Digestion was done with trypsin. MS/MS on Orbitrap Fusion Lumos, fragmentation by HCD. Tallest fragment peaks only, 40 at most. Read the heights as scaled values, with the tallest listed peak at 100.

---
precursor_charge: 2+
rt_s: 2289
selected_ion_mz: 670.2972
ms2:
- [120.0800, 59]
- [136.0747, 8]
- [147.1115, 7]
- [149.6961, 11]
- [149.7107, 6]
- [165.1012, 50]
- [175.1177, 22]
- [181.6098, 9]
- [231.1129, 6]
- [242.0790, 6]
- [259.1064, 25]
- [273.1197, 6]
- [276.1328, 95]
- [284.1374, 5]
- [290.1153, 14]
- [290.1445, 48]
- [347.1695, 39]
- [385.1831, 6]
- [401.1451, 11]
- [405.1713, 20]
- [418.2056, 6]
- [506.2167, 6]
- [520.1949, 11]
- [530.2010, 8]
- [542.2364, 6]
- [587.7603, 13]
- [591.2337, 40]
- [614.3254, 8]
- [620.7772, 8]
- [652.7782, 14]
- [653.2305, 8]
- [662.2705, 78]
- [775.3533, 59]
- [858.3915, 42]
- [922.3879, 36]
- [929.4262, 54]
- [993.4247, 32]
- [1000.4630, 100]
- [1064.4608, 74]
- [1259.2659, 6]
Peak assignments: 1000.4630 (y10-CH4SO) | 276.1328 (b2) | 662.2705 (y6) | 1064.4608 (y10) | 775.3533 (y7) | 120.0800 (imm(F)) | 929.4262 (y9-CH4SO) | 290.1445 (y2) | 858.3915 (y8-CH4SO) | 591.2337 (y5) | 347.1695 (b3) | 922.3879 (y8) | 993.4247 (y9) | 259.1064 (b2-NH3) | 175.1177 (y1) | 405.1713 (y3) | 290.1153 (internal-AAM[Oxidation]) | 587.7603 (y11-H2O++) | 520.1949 (y4) | 614.3254 (b6-CH4SO) | 418.2056 (b4) | 273.1197 (y2-NH3)
Likeliest peptide: FQAAM[Oxidation]LAADDDR [0.99]
Mods: oxidation on M5
Calculated mass: 1338.5874 Da
Precursor mass error: -5.6 ppm
Share of listed intensity explained: 83%
Cleavages seen: 10 of 11
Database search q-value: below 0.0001